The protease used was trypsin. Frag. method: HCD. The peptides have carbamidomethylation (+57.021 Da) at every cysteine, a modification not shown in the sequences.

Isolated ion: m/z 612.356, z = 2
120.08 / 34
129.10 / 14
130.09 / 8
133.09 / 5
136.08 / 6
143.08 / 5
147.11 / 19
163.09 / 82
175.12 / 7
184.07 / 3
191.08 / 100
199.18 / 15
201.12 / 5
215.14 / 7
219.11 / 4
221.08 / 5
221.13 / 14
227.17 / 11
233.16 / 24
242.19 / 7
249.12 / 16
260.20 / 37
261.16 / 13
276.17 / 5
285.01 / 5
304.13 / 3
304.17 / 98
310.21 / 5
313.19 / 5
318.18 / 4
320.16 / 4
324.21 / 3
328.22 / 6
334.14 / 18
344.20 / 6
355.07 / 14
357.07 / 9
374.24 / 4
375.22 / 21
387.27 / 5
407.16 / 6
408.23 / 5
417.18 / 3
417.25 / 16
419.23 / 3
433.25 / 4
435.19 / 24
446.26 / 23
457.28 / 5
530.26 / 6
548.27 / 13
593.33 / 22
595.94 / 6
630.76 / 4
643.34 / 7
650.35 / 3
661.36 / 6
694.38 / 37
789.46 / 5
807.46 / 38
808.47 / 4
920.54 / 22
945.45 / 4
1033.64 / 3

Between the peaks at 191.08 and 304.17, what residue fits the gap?
Gap: 113.09 | Match: leucine or isoleucine (L/I) | Residue mass: 113.08

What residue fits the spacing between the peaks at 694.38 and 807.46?
The match is leucine or isoleucine (L/I): gap 113.08, residue mass 113.08.

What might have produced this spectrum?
{"(carb)-FLLLTFADLK": 0.99}

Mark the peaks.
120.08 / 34 immonium F
129.10 / 14 y1-H2O
130.09 / 8 y1-NH3
133.09 / 5 unknown
136.08 / 6 unknown
143.08 / 5 unknown
147.11 / 19 y1
163.09 / 82 a1
175.12 / 7 unknown
184.07 / 3 unknown
191.08 / 100 b1
199.18 / 15 LL-CO internal
201.12 / 5 unknown
215.14 / 7 LT internal
219.11 / 4 FA internal
221.08 / 5 unknown
221.13 / 14 TF-CO internal
227.17 / 11 LL internal
233.16 / 24 unknown
242.19 / 7 y2-H2O
249.12 / 16 TF internal
260.20 / 37 y2
261.16 / 13 unknown
276.17 / 5 a2
285.01 / 5 unknown
304.13 / 3 unknown
304.17 / 98 b2
310.21 / 5 LLT-H2O internal
313.19 / 5 unknown
318.18 / 4 unknown
320.16 / 4 TFA internal
324.21 / 3 unknown
328.22 / 6 LLT internal
334.14 / 18 FAD internal
344.20 / 6 unknown
355.07 / 14 unknown
357.07 / 9 unknown
374.24 / 4 unknown
375.22 / 21 y3
387.27 / 5 unknown
407.16 / 6 unknown
408.23 / 5 unknown
417.18 / 3 unknown
417.25 / 16 b3
419.23 / 3 unknown
433.25 / 4 LTFA internal
435.19 / 24 TFAD internal
446.26 / 23 y4
457.28 / 5 unknown
530.26 / 6 unknown
548.27 / 13 unknown
593.33 / 22 y5
595.94 / 6 unknown
630.76 / 4 unknown
643.34 / 7 unknown
650.35 / 3 unknown
661.36 / 6 unknown
694.38 / 37 y6
789.46 / 5 y7-H2O
807.46 / 38 y7
808.47 / 4 unknown
920.54 / 22 y8
945.45 / 4 unknown
1033.64 / 3 y9

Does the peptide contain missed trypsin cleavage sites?
None.

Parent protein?
Ubiquitin-like modifier-activating enzyme ATG7 (ATG7, O95352), residues 131 to 140.